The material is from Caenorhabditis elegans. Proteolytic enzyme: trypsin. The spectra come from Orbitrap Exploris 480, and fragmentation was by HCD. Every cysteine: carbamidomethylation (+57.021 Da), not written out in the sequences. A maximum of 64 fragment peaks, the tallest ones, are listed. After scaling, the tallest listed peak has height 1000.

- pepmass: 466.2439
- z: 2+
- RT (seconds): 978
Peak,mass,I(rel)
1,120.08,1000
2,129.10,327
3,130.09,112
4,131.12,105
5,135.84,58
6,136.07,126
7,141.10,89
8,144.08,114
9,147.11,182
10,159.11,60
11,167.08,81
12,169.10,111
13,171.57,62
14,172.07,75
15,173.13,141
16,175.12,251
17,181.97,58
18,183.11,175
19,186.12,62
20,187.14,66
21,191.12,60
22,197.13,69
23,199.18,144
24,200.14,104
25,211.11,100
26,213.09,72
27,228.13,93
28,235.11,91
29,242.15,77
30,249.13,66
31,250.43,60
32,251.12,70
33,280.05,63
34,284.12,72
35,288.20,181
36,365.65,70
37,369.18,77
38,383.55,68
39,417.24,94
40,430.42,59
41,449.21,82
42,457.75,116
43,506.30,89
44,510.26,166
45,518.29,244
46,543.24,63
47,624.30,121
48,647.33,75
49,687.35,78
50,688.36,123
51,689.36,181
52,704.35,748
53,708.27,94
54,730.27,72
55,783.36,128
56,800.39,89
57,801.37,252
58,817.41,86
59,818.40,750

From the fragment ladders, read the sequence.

For precursor m/z 466.2439 and charge 2+: neutral mass 930.473 Da.

y series, reading in from the C-terminus, initial value water plus a proton (19.018):
y1 175.12: +156.10 = R
y2 288.20: +113.08 = L/I
y3 417.24: +129.04 = E
y4 518.29: +101.05 = T
y5 647.33: +129.04 = E
y6 704.35: +57.02 = G
y7 818.40: +114.05 = N
How far from the last y ion to MH+? 113.08 = L/I

So the match is INGETELR, and its mass works out to 930.477 Da. The mass differences alone cannot distinguish L from I.

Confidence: firm, 99%
Fragment matches: y1 = 175.12 | y2 = 288.20 | y3 = 417.24 | y4 = 518.29 | y5 = 647.33 | y6 = 704.35 | y7 = 818.40 | b2 = 228.13 | y7-18 = 800.39 | y7-17 = 801.37 | b2-17 = 211.11 | a2 = 200.14